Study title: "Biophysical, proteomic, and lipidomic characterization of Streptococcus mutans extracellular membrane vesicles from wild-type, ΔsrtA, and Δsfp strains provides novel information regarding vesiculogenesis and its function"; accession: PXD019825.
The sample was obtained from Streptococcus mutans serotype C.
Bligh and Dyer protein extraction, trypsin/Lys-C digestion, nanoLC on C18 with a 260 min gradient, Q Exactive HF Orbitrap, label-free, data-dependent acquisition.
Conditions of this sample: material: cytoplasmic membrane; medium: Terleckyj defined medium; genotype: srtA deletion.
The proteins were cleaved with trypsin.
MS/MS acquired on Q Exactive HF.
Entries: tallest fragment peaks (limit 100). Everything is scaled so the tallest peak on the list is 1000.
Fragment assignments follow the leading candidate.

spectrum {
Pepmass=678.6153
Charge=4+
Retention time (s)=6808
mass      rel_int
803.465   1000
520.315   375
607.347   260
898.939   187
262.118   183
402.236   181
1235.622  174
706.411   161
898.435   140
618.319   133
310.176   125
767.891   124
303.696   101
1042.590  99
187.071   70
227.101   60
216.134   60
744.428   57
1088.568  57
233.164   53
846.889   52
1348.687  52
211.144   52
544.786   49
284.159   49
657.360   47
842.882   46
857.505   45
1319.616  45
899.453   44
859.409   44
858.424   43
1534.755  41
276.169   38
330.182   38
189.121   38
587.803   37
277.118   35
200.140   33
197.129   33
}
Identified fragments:
187.071  int GE
197.129  int PV
211.144  int LP
216.134  b2
227.101  int PE
262.118  int FN
276.169  int KF
277.118  int EF
284.159  int PVS
310.176  y2
402.236  y7^2
520.315  y4
544.786  b9^2
607.347  y5
618.319  b10^2
657.360  int PVSPLY
706.411  y6
767.891  b13^2
803.465  y7
898.435  b15^2
898.939  b15^2 M+1
1088.568  b9
1235.622  b10
1534.755  b13
Best hit: SKFKPEIEEFIGEFNLPVSPLYK
Match probability: 0.90
Modifications: none; Elemental formula: C130H195N27O36; Explained intensity: 81%; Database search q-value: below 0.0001; Order not fixed by the main ion series: S1-K2, F3-E9, I11-E13, F14-N15, P20-L21, Y22-K23